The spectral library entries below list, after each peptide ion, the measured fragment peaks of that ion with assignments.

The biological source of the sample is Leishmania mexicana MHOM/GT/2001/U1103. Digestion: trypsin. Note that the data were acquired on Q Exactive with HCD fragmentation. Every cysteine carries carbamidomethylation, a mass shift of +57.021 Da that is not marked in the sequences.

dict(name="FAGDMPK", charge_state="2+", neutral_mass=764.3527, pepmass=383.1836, msms={
    181.0961: 1,
    191.1179: (25, "a2"),
    195.0760: 2,
    196.0604: 2,
    201.1050: (1, "b2-H2O"),
    204.1333: 1,
    209.1281: 2,
    213.0867: 1,
    217.1333: 2,
    219.1126: (6, "b2"),
    226.1547: (19, "y2-H2O"),
    227.1387: (2, "y2-NH3"),
    229.0999: (1, "int MP"),
    244.0929: (22, "int AGD"),
    244.1654: (100, "y2"),
    270.1924: 3,
    286.0859: 2,
    299.1345: 6,
    304.0951: (3, "int GDM"),
    341.1438: 2,
    347.1382: 1,
    355.2811: 8,
    359.1920: 1,
    375.1327: (1, "int AGDM"),
    375.2056: (14, "y3"),
    432.2207: 2,
    490.2316: (1, "y4"),
    503.2939: 2,
    547.2540: (18, "y5"),
    596.2861: 2,
    618.2907: (21, "y6")
})
ID confidence: almost certain

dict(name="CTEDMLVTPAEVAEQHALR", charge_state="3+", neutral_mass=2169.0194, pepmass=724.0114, msms={
    189.0694: 21,
    201.1232: (41, "int VT"),
    234.0903: (32, "a2"),
    235.1066: 15,
    244.0741: (17, "b2-H2O"),
    245.0775: (24, "int ED"),
    247.0743: (21, "int DM"),
    262.0851: (23, "b2"),
    270.1447: (14, "int TPA"),
    272.1717: 14,
    298.1400: (46, "int PAE"),
    316.1510: 29,
    346.1233: (18, "int TED"),
    359.2397: (14, "y3"),
    360.1595: (15, "int DML"),
    373.1151: (16, "b3-H2O"),
    376.1176: (16, "int EDM"),
    397.2103: (12, "int PAEV"),
    496.2992: (28, "y4"),
    506.1539: (40, "b4"),
    610.8240: (14, "y11++"),
    624.3574: (32, "y5"),
    728.4407: 20,
    742.3988: 23,
    743.4019: 25,
    753.4000: (34, "y6"),
    824.4377: (84, "y7"),
    829.4874: 36,
    912.5035: 25,
    913.5078: 38,
    923.5040: (54, "y8"),
    972.4012: 12,
    976.5605: 25,
    983.5443: 15,
    984.5449: 24,
    1052.5498: (43, "y9"),
    1063.5846: 19,
    1123.5874: (34, "y10"),
    1220.6368: (100, "y11"),
    1321.6852: (28, "y12")
})
ID confidence: almost certain

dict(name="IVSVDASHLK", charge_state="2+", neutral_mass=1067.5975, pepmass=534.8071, msms={
    185.1650: (100, "a2"),
    187.1076: (14, "int VS"),
    213.1597: (25, "b2"),
    223.1554: (8, "int HL-CO"),
    225.0981: (10, "int SH"),
    244.1657: 6,
    251.1497: (19, "int HL"),
    260.1960: (7, "y2"),
    272.1709: 6,
    282.1811: (11, "b3-H2O"),
    296.1337: (10, "int ASH"),
    300.1905: (7, "b3"),
    324.1564: 10,
    338.1817: (8, "int SHL"),
    341.2183: 12,
    383.1663: 7,
    397.2563: (24, "y3"),
    411.1624: (12, "int DASH"),
    484.2894: (15, "y4"),
    524.2380: 9,
    543.3256: 6,
    551.2563: 7,
    555.3246: (24, "y5"),
    569.2678: 24,
    579.2512: 22,
    597.2625: 31,
    636.2943: 7,
    640.3781: 16,
    670.3522: (34, "y6"),
    671.3460: 7,
    682.3547: 10,
    692.3472: 7,
    707.3447: 6,
    710.3458: 20,
    718.3291: 27,
    769.4210: (14, "y7"),
    808.3889: 7,
    838.4450: (8, "y8-H2O"),
    856.4512: (90, "y8"),
    955.5188: (13, "y9")
})
ID confidence: almost certain

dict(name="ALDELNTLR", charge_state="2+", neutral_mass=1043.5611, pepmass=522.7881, msms={
    185.1287: (20, "b2"),
    187.1077: 5,
    197.1285: (5, "int TL-H2O"),
    201.1231: (5, "int LD-CO"),
    215.1390: (5, "int TL"),
    217.0821: (9, "int DE-CO"),
    229.1184: (9, "int LD"),
    245.0764: (16, "int DE"),
    260.1965: 9,
    262.1521: 8,
    271.1762: (7, "y2-NH3"),
    288.2030: (10, "y2"),
    300.1547: (13, "b3"),
    341.2188: 4,
    343.2340: 4,
    358.1606: (8, "int LDE"),
    372.2252: (5, "y3-NH3"),
    389.2504: (8, "y3"),
    414.2707: 7,
    425.2279: 6,
    430.2783: 5,
    478.2699: 6,
    486.2668: (8, "y4-NH3"),
    489.2228: 9,
    496.3000: 8,
    503.2939: (28, "y4"),
    504.2845: 9,
    527.3573: 4,
    560.2980: 6,
    588.2905: 6,
    616.3775: (38, "y5"),
    653.3322: 4,
    688.4012: 12,
    727.4124: (12, "y6-H2O"),
    745.4203: (41, "y6"),
    803.4266: 13,
    842.4348: (7, "y7-H2O"),
    843.4241: (7, "y7-NH3"),
    860.4470: (100, "y7"),
    902.4946: 4
})
ID confidence: almost certain